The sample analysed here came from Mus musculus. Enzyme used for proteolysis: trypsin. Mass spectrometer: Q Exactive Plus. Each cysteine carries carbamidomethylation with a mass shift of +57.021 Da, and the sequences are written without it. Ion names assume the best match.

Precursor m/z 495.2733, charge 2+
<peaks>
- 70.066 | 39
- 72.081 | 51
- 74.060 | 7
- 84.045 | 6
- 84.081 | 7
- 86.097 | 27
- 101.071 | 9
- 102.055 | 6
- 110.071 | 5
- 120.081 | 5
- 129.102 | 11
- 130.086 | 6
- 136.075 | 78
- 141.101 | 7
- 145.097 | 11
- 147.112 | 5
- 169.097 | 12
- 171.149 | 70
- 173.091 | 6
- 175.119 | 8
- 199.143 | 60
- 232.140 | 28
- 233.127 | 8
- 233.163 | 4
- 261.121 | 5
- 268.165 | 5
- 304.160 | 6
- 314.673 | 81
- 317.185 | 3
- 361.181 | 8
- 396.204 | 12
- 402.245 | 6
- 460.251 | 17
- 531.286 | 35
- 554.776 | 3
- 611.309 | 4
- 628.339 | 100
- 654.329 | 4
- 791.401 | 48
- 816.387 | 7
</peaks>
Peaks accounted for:
ion	m/z
immonium P	70.066
immonium V	72.081
immonium E-H2O	84.045
immonium E	102.055
immonium Y	136.075
PA-CO internal	141.101
PA internal	169.097
a2+	171.149
y1+	175.119
b2+	199.143
y2+	232.140
YP-CO internal	233.127
YP internal	261.121
PAV internal	268.165
y6++	314.673
y3+	361.181
y7++	396.204
y4+	460.251
y5+	531.286
y6-NH3+	611.309
y6+	628.339
y7+	791.401
Best candidate: VVYPAVEGR
Confidence: very high
Could also be: none in contention
Modifications: none
Calculated mass: 988.5342 Da
Error: -2.2 ppm
Share of listed intensity explained: 84%
Backbone bonds with an ion: 7 of 8
From protein: 5'-nucleotidase (Nt5e, Q61503)
Residues: 539-547
Precursor neutral mass: 988.532 Da